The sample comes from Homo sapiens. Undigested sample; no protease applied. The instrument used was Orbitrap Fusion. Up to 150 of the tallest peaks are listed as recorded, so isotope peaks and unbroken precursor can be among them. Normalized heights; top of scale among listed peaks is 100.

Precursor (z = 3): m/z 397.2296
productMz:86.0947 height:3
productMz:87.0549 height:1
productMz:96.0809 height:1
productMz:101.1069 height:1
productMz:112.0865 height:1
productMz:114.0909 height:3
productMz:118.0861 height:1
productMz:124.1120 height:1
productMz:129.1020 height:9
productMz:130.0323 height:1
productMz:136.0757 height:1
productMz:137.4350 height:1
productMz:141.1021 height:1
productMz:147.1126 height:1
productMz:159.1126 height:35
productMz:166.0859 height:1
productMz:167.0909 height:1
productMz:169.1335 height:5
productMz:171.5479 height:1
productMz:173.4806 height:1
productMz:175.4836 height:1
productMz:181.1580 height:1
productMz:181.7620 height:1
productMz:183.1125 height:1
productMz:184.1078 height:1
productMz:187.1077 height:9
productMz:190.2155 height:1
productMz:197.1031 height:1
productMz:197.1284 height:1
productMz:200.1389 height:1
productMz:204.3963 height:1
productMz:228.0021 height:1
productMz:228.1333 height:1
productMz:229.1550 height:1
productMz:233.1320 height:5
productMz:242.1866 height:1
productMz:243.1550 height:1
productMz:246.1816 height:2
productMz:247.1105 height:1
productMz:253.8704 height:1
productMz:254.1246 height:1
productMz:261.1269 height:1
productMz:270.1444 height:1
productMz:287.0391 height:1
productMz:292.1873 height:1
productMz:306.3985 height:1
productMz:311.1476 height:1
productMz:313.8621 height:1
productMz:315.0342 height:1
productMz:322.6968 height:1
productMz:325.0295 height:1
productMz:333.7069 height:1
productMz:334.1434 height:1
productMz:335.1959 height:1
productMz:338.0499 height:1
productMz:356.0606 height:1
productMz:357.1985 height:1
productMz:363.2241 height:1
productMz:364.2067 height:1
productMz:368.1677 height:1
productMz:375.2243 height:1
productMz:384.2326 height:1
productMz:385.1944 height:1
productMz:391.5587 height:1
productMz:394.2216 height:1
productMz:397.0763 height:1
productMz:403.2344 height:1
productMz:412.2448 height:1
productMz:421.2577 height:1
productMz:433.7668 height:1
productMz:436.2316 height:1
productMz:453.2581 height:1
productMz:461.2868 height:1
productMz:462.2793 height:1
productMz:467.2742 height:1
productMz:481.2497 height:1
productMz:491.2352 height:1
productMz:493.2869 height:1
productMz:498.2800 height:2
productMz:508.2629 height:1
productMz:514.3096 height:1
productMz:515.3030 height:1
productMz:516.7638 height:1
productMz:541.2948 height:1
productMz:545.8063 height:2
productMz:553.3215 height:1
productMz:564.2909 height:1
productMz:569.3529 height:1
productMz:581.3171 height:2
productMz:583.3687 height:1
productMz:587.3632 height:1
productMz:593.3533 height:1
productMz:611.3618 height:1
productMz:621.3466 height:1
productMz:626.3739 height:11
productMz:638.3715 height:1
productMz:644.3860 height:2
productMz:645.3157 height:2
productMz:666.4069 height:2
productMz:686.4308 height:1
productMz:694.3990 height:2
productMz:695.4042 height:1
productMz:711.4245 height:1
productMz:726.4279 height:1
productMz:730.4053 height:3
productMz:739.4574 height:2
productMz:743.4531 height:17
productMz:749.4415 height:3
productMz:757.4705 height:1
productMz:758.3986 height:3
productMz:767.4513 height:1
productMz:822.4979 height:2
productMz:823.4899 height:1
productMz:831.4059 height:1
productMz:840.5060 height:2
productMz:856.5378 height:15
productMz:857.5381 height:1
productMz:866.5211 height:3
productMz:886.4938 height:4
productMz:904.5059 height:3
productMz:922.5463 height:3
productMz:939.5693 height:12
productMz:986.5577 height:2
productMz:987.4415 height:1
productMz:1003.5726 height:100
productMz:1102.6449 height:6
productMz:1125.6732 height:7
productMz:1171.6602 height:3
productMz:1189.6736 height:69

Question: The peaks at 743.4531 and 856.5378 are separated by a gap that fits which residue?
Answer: A gap of 113.0847 fits leucine or isoleucine (L/I), residue mass 113.0841.

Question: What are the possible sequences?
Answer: SVM[Oxidation]LGGRNIKV
Certainty: confident
Close rivals: none

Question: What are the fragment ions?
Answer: Imm-L/I at 86.09, Imm-N at 87.05, Imm-K at 101.11, Imm-R-NH3 at 112.09, y1 at 118.09, a2 at 159.11, b2 at 187.11, int(NI-CO) at 200.14, int(NI) at 228.13, y2-NH3 at 229.16, int(M[Oxidation]L-CO) at 233.13, int(IK) at 242.19, y2 at 246.18, int(VM[Oxidation]) at 247.11, int(M[Oxidation]L) at 261.13, b3-CH4SO at 270.14, b3 at 334.14, y9+++ at 335.20, int(RNI) at 384.23, int(GGRN) at 385.19, y6 at 686.43, y7-NH3 at 726.43, y7 at 743.45, y8 at 856.54, y8 iso1 at 857.54, y9-CH4SO at 939.57, y9 at 1003.57, y10 at 1102.64, p at 1189.67